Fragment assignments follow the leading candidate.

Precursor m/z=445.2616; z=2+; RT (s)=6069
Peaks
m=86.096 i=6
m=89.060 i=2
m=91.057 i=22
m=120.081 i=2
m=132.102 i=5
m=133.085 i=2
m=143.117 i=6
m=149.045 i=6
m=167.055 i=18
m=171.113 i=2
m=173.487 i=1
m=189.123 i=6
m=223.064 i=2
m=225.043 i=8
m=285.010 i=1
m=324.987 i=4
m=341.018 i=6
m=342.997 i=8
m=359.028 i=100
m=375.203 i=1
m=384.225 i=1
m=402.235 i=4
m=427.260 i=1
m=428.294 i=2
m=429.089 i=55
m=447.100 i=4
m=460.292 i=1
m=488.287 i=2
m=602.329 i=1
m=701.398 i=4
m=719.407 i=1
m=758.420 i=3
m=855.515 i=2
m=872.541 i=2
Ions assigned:
| m/z | ion |
|---|---|
| 143.117 | a2+ |
| 189.123 | y2+ |
| 86.096 | imm. L/I |
| 132.102 | y1+ |
| 701.398 | b8+ |
| 402.235 | y5+ |
| 758.420 | b9+ |
| 120.081 | imm. F |
| 171.113 | b2+ |
| 488.287 | b5+ |
| 460.292 | a5+ |
| 719.407 | y8+ |
| 375.203 | b4+ |
| 602.329 | b7+ |
Peptide matches:
* AVFGLGGVGL, 0.90
Molecular formula: C42H68N10O11
Monoisotopic mass: 888.5069 Da
Precursor mass error: +2.0 ppm
Bonds covered: 6 of 9
Measured neutral mass: 888.509 Da
Stretches of unproven order: A1-V2, F3-G4

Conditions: The material is from Homo sapiens. Recorded for this sample: run type: fraction series; strain: SK-N-MC expressing HLA-A*02:01; material: cells; health: Ewing sarcoma; treatment: untreated; extract: HLA class I peptides (bb7.2 immunoprecipitation); fraction: 5. The samples were not digested with a protease. Instrument for these spectra: Orbitrap Fusion.